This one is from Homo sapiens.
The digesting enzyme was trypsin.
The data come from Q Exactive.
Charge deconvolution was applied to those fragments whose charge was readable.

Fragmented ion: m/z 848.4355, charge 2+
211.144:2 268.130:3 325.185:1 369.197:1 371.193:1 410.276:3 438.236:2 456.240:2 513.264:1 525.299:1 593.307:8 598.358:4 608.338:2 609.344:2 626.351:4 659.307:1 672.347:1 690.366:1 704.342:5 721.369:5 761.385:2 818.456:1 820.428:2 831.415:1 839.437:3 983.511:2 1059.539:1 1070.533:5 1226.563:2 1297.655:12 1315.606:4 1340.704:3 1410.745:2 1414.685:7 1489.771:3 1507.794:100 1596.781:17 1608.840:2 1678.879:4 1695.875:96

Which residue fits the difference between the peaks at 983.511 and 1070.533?
Difference 87.022, in line with serine (S) (residue mass 87.032).

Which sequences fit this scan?
STPIGGLSYVQGC[Carbamidomethyl]TKK
Confidence in the match: 99%

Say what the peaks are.
m/z 593.307: y5
m/z 721.369: y6
m/z 820.428: y7
m/z 983.511: y8
m/z 1070.533: y9
m/z 1297.655: y12
m/z 1410.745: y13
m/z 1507.794: y14
m/z 1608.840: y15
m/z 456.240: b5
m/z 513.264: b6
m/z 626.351: b7
m/z 704.342: y6-NH3
m/z 1489.771: y14-H2O
m/z 268.130: b3-H2O
m/z 438.236: b5-H2O
m/z 608.338: b7-H2O
m/z 598.358: a7
m/z 839.437: p-H2O++
m/z 1695.875: p
m/z 211.144: int PI
m/z 325.185: int PIGG
m/z 525.299: int PIGGLS

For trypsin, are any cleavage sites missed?
1 (after K15).

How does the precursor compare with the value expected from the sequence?
Computed m/z 848.4404, giving -5.7 ppm error.

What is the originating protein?
Medium-chain acyl-CoA ligase ACSF2, mitochondrial (ACSF2, Q96CM8), residues 52 to 67.